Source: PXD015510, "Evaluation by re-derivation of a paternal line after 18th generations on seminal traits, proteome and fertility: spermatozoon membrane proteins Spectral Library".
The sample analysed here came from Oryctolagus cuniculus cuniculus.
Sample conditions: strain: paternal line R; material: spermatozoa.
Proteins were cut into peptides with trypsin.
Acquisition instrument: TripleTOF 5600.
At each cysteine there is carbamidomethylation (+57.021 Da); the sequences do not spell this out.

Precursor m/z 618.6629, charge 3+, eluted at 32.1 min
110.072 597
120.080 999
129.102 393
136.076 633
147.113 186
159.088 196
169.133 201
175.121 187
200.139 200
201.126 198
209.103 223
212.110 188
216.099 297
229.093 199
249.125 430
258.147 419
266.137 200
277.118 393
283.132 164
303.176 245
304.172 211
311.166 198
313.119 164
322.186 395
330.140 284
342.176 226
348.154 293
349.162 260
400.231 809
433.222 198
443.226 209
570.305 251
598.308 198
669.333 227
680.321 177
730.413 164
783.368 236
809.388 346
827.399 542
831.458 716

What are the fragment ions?
147.113 = y1 +K, 730.413 = y6, 831.458 = y7 +T, 277.118 = b2 +FE, 348.154 = b3 +A, 669.333 = b6 +LHA, 827.399 = b8 +GT, 129.102 = y1-H2O, 258.147 = y2-H2O, 330.140 = b3-H2O, 443.226 = b4-H2O, 809.388 = b8-H2O, 249.125 = a2, 209.103 = internal HA, 216.099 = internal TN, 229.093 = internal NN, 322.186 = internal ALH, 342.176 = internal NNL, 110.072 = imm H, 120.080 = imm F

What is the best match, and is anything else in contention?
{"FEALHAGTPVTNNLLEK": "99%"}